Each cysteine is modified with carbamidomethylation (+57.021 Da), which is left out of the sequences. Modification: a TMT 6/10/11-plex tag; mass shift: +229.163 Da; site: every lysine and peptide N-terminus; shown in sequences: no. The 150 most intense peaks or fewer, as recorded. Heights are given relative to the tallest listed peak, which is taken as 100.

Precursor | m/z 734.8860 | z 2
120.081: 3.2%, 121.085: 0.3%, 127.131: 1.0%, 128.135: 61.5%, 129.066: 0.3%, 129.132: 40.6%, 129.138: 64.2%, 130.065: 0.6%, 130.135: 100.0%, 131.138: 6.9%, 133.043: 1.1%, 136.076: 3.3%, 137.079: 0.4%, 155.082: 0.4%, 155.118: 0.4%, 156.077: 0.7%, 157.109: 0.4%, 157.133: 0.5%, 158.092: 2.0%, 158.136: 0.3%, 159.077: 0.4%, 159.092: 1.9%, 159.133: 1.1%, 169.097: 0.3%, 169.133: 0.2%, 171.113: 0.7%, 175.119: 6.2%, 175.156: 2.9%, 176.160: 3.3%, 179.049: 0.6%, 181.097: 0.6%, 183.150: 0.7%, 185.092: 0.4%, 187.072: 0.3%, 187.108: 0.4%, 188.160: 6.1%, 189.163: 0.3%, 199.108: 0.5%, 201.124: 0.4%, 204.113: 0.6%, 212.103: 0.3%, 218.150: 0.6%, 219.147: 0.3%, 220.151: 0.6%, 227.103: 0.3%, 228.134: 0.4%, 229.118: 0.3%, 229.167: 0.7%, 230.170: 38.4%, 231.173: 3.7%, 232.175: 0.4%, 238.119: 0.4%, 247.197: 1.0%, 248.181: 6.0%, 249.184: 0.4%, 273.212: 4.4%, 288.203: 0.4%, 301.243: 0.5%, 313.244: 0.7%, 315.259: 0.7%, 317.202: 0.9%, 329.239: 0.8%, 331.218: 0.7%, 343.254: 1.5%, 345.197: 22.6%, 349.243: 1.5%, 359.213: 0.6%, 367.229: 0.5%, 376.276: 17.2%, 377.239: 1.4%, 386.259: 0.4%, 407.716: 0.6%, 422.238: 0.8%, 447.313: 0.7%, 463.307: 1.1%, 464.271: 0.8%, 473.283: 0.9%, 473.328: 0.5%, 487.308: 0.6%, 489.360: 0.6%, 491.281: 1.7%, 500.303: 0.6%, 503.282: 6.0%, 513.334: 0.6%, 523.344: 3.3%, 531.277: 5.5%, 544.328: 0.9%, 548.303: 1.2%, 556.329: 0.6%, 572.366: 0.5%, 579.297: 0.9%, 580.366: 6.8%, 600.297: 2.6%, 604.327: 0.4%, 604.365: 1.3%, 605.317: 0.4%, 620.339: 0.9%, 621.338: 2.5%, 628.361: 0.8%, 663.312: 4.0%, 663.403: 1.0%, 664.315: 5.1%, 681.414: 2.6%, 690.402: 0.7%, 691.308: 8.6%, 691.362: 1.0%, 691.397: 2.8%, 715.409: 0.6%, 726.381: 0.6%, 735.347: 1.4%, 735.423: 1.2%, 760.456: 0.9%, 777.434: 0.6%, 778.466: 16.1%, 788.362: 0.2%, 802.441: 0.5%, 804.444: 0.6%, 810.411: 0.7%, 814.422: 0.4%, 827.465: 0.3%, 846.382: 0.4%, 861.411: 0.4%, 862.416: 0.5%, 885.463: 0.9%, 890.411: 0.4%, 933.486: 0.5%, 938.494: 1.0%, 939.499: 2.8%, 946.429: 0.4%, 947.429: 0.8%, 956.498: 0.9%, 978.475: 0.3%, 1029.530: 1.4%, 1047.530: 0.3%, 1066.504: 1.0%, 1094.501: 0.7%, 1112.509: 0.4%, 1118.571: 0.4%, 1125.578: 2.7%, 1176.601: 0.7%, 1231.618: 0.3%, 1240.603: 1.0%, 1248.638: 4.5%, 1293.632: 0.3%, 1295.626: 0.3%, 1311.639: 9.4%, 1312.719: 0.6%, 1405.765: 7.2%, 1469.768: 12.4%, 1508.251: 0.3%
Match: DWCPTGFK
Est. probability: 99%
PTMs: only the fixed ones
Theoretical neutral mass: 1467.7586 Da
Mass error: -0.8 ppm
Explained intensity: 74%
Observed mass: 1467.757 Da
Fragment annotation: 376.276: y1 +K; 523.344: y2 +F; 580.366: y3 +G; 681.414: y4 +T; 778.466: y5 +P; 938.494: y6 +C; 345.197: b1 +D; 531.277: b2 +W; 691.308: b3 +C; 788.362: b4 +P; 946.429: b6 +TG; 663.403: y4-H2O; 760.456: y5-H2O; 317.202: a1; 503.282: a2; 663.312: a3; 726.381: p-NH3 2+; 120.081: imm(F); 133.043: imm(C(cam)); 159.092: imm(W); 230.170: tag ion; 127.131: reporter; 128.135: reporter; 129.132: reporter; 129.138: reporter; 130.135: reporter; 131.138: reporter; 121.085: imm(F) isotope; 231.173: tag ion isotope; 232.175: tag ion 2nd isotope

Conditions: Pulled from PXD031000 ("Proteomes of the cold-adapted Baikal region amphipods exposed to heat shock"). Sample conditions: organism: Eulimnogammarus verrucosus; material: whole body; mixed conditions: heat shock (24.6 °C, 24 h), control 6 °C before and after exposition, pooled reference. The digest was prepared with trypsin. The instrument in this experiment was Q Exactive. These are deconvoluted peaks, so an ion of higher charge, the precursor included, can appear at its 1+ m/z.